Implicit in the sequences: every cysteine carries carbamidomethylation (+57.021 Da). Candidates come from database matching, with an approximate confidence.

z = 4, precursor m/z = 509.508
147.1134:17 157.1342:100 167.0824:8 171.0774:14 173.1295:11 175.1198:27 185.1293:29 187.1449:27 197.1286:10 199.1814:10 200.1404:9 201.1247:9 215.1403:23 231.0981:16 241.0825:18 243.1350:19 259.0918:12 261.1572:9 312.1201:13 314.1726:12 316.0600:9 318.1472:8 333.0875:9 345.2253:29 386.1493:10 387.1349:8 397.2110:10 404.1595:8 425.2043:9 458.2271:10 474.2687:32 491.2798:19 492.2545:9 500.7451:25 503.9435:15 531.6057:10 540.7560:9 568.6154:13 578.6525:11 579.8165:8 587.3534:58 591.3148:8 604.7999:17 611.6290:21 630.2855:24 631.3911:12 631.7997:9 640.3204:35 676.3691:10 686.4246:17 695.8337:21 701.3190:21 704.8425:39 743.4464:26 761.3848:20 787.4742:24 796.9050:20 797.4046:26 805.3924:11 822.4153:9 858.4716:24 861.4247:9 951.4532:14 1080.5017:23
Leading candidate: ALEEALEAKEEFERQ[Deamidated]NK, 80%; alternatively ALEEALEAKEEFERQN[Deamidated]K, 15%
Ion assignments (top candidate): y1 at 147.1134, y2 at 261.1572, y6 at 822.4153, y7 at 951.4532, y8 at 1080.5017, y8 2+ at 540.7560, y9 2+ at 604.7999, y10 2+ at 640.3204, y11 2+ at 704.8425, y12 2+ at 761.3848, y13 2+ at 796.9050, y13 3+ at 531.6057, y14 2+ at 861.4247, b2 at 185.1293, b3 at 314.1726, y6-NH3 at 805.3924, y11-H2O 2+ at 695.8337, b4-H2O at 425.2043, a2 at 157.1342, internal EAKE at 458.2271, y13 2+ isotope at 797.4046

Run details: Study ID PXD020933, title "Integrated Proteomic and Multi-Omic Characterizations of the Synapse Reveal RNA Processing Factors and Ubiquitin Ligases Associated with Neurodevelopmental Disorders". Species listed for the study: Homo sapiens and Mus musculus. The sample: material: cortex; genotype: wild type; treatment: immunoprecipitation with anti-CUL3; time: adult; extract: immunoprecipitate. Cleavage enzyme: trypsin. Fragmentation by HCD; spectra measured on Q Exactive.